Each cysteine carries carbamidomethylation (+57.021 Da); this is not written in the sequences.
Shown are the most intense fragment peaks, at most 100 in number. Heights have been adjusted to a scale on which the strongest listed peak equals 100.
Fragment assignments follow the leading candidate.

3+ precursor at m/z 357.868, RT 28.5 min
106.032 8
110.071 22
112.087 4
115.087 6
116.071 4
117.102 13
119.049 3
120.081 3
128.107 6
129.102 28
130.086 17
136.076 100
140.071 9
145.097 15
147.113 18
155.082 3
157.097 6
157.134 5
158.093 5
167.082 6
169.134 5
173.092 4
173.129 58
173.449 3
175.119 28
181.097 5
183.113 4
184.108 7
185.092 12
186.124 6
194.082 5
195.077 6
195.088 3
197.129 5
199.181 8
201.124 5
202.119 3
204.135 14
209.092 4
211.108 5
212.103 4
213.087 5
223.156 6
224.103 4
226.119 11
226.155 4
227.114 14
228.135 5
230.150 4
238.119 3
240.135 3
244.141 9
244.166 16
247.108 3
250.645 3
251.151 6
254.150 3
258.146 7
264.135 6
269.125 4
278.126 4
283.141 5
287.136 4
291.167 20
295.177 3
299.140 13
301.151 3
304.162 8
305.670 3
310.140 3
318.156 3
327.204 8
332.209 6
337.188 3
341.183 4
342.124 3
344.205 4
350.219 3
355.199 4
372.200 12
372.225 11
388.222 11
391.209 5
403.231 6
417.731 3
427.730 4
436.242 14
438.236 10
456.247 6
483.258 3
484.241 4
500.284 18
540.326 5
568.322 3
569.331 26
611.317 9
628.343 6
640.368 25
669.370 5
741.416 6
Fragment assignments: 175.119 y1 +R, 304.162 y2 +E, 403.231 y3 +V, 202.119 y3²⁺, 500.284 y4 +P, 250.645 y4²⁺, 628.343 y5 +Q, 436.242 y7²⁺ +SR, 201.124 b2 +SL, 669.370 b6, 158.093 y1-NH3, 287.136 y2-NH3, 483.258 y4-NH3, 611.317 y5-NH3, 305.670 y5-H2O²⁺, 427.730 y7-NH3²⁺, 183.113 b2-H2O, 173.129 a2, 372.200 SRQ internal, 112.087 imm(R-NH3)
Ranking:
1) SLSRQPVER: firm, 99%
Mods: none
Matched intensity: 23%
Cleavages seen: 6 of 8
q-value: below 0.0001
Source protein: Putative glutaconyl-CoA decarboxylase subunit gamma (HMPREF0397_0762, D5RC27)
Species: Fusobacterium nucleatum
Residues the ladder does not order: S1-L2, S3-R4

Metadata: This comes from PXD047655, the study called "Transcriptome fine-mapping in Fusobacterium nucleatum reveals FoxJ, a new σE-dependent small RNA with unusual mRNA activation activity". Organism: Fusobacterium nucleatum subsp. nucleatum ATCC 23726. Digestion protease: trypsin. Instrument: Orbitrap Fusion; fragmentation: HCD.